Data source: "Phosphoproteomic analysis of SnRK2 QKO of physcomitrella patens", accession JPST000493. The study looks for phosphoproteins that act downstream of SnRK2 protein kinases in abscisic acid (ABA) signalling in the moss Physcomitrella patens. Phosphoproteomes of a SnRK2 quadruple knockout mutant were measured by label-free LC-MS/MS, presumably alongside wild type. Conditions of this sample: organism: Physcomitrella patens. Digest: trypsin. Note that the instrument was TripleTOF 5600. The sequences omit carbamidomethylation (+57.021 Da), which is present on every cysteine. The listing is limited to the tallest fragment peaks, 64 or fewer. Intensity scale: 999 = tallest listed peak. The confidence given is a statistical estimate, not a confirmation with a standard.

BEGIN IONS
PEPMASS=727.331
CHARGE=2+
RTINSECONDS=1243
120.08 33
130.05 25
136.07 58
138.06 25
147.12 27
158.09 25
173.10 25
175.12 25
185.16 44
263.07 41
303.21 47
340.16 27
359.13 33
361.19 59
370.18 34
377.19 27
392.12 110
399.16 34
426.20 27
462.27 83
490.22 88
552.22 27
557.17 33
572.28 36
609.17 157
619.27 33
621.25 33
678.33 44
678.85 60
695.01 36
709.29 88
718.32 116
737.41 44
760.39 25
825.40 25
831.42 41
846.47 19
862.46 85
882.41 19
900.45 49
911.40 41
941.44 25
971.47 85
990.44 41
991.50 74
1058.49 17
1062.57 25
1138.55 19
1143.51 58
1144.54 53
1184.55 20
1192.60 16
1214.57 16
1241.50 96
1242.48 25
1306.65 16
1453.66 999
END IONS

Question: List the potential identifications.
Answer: VLGDAS(ph)IVEEGER
Conf.: 99%
Not ruled out: none

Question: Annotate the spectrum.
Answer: y1 (175.12), y3 (361.19), y4 (490.22), y5 (619.27), y7 (831.42), y11 (1241.50), y11 2+ (621.25), y1-NH3 (158.09), y8-H3PO4 (900.45), y9-H3PO4 (971.47), y11-H3PO4 (1143.51), b8-H3PO4 (737.41), a2 (185.16), p-H3PO4 2+ (678.33), p-H2O 2+ (718.32), p (1453.66)

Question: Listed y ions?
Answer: y1, y3, y4, y5, y7 and y11.

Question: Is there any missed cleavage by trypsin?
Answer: There are none.

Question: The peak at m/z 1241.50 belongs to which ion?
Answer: m/z 1241.50 corresponds to y11, i.e. the last 11 residues (GDASIVEEGER), charge 1+.